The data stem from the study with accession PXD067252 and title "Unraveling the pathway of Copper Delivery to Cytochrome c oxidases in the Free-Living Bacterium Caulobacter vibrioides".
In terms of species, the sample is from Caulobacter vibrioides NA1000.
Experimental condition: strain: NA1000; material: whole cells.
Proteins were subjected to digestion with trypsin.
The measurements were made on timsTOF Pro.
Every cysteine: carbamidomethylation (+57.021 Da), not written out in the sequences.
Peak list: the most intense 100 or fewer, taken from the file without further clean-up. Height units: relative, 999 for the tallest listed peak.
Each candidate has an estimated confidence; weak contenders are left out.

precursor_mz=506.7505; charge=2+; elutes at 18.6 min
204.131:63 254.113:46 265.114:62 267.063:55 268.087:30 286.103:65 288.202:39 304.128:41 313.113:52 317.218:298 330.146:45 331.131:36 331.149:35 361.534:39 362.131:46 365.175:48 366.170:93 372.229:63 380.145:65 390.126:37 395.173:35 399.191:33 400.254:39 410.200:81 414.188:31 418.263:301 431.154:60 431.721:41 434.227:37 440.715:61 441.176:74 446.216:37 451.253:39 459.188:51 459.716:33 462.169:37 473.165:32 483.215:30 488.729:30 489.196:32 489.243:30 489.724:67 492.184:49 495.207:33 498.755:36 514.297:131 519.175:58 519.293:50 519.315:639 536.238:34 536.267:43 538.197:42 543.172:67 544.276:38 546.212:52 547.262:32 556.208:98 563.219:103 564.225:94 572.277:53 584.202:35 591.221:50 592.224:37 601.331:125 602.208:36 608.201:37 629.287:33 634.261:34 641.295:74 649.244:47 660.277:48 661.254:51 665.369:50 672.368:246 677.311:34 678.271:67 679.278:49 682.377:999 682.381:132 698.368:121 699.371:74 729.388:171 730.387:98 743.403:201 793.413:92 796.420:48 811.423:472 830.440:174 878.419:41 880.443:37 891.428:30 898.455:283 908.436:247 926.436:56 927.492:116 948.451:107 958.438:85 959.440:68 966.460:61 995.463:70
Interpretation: NSEYTTIGK
Match confidence: very high, 99%
Competing matches: none close
Modified residues: none
Intensity explained: 39%
Cleavages seen: 7 of 8
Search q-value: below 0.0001
Source protein: TonB-dependent outer membrane receptor ChvT (chvT, A0A0H3CCA6)
Location: 721-729
Protein's organism: Caulobacter vibrioides
Residues whose order the peaks leave open: G8-K9
Annotation:
204.131 y2
317.218 y3
418.263 y4
519.315 y5
682.377 y6
811.423 y7
898.455 y8
331.131 b3
400.254 y4-H2O
793.413 y7-H2O
880.443 y8-H2O
313.113 b3-H2O
678.271 b6-H2O
380.145 int(SEY)
495.207 int(EYTT)
679.278 b6-H2O+i